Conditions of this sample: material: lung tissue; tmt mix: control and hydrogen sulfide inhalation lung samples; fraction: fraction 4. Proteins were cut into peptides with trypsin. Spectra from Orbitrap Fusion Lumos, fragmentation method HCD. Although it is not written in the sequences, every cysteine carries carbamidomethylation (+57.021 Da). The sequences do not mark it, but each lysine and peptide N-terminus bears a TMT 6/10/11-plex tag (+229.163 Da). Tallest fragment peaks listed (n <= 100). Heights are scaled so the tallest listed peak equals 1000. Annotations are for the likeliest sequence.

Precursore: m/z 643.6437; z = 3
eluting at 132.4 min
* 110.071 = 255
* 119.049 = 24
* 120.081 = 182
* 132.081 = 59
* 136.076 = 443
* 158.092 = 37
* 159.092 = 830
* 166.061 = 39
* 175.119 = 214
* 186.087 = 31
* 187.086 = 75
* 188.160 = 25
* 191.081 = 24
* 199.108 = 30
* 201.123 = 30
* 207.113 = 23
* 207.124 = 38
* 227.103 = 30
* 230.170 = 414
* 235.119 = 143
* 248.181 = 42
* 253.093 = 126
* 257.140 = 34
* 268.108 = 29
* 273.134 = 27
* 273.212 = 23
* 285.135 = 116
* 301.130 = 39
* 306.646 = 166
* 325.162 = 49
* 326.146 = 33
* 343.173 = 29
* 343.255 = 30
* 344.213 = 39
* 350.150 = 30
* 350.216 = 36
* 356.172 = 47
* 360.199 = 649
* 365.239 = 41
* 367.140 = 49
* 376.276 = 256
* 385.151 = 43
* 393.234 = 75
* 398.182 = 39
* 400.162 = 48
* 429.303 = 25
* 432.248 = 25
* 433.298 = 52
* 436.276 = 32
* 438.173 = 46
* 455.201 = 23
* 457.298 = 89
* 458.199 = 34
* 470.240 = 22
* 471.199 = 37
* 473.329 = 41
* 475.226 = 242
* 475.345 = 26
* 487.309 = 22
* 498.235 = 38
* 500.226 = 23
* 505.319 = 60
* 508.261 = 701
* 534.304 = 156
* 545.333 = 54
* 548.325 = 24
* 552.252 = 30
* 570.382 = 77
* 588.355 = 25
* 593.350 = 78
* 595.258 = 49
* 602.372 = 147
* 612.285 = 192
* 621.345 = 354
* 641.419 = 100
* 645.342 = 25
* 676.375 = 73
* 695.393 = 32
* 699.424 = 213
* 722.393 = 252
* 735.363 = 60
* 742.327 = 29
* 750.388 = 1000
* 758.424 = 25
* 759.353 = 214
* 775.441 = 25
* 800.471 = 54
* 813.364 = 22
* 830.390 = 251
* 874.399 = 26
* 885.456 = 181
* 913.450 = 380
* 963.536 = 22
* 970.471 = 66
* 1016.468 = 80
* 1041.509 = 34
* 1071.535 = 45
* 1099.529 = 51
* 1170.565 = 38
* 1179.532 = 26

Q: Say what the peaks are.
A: 175.119 [y1 +R], 360.199 [y3 +GQ], 475.226 [y4 +D], 612.285 [y5 +H], 306.646 [y5++], 759.353 [y6 +F], 830.390 [y7 +A], 1016.468 [y8 +W], 1179.532 [y9 +Y], 393.234 [b1 +Y], 508.261 [b2 +D], 621.345 [b3 +L], 750.388 [b4 +E], 913.450 [b5 +Y], 1099.529 [b6 +W], 1170.565 [b7 +A], 158.092 [y1-NH3], 343.173 [y3-NH3], 458.199 [y4-NH3], 595.258 [y5-NH3], 742.327 [y6-NH3], 813.364 [y7-NH3], 500.226 [y8-NH3++], 365.239 [a1], 593.350 [a3], 722.393 [a4], 885.456 [a5], 1071.535 [a6], 186.087 [int. GQ], 253.093 [int. HD], 257.140 [int. FH-CO], 285.135 [int. FH], 350.150 [int. YW], 356.172 [int. AFH], 400.162 [int. FHD], 438.173 [int. HDGQ], 471.199 [int. AFHD], 110.071 [imm H], 120.081 [imm F], 136.076 [imm Y], 159.092 [imm W], 230.170 [intact tag]

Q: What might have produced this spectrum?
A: YDLEYWAFHDGQR
ID confidence: 99%